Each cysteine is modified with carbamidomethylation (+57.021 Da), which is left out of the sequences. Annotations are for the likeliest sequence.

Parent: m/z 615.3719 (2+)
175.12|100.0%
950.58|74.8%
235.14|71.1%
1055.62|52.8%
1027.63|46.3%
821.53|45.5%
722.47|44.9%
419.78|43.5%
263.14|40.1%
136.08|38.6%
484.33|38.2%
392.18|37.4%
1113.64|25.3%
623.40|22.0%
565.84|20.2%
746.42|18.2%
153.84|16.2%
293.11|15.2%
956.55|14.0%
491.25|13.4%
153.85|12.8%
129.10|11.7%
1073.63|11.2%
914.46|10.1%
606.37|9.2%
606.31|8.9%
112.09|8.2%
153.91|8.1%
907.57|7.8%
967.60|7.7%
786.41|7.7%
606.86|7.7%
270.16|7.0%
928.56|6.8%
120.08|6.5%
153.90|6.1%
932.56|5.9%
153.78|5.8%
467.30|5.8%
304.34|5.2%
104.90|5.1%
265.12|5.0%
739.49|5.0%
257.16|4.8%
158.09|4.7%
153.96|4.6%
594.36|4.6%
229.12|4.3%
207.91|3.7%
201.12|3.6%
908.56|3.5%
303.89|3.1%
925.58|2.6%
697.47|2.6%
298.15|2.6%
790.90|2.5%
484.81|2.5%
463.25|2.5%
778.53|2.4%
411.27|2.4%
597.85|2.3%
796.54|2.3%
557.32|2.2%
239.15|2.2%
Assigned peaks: 112.09 -> imm(R-17); 136.08 -> imm(Y); 158.09 -> y1-17; 175.12 -> y1; 201.12 -> int EV-28; 229.12 -> int EV; 235.14 -> a2; 257.16 -> y2-17; 263.14 -> b2; 265.12 -> int YE-28; 293.11 -> int YE; 392.18 -> b3; 411.27 -> y7-17^2+; 419.78 -> y7^2+; 463.25 -> a4; 467.30 -> y4-17; 484.33 -> y4; 491.25 -> b4; 557.32 -> y9-17^2+; 565.84 -> y9^2+; 606.37 -> parent-18^2+; 606.86 -> parent-17^2+; 623.40 -> y5-17; 722.47 -> y6-17; 739.49 -> y6; 746.42 -> b6; 821.53 -> y7-17; 928.56 -> a8; 950.58 -> y8-17; 956.55 -> b8; 967.60 -> y8; 1027.63 -> a9; 1055.62 -> b9; 1113.64 -> y9-17
Rank 1: VYEVVRPLVR [secure]
Elemental formula: C57H96N16O14 | Precursor mass error: +0.0 ppm | Species: Homo sapiens | Measured neutral mass: 1228.729 Da | Order not shown by the fragments: V5-R6, P7-L8

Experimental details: The sample was obtained from Homo sapiens. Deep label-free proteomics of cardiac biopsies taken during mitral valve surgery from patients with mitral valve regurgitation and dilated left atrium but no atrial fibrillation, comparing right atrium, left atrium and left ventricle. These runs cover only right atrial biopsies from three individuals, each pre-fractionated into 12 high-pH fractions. Digested with trypsin. The measurements used Q Exactive as the mass spectrometer and HCD for fragmentation.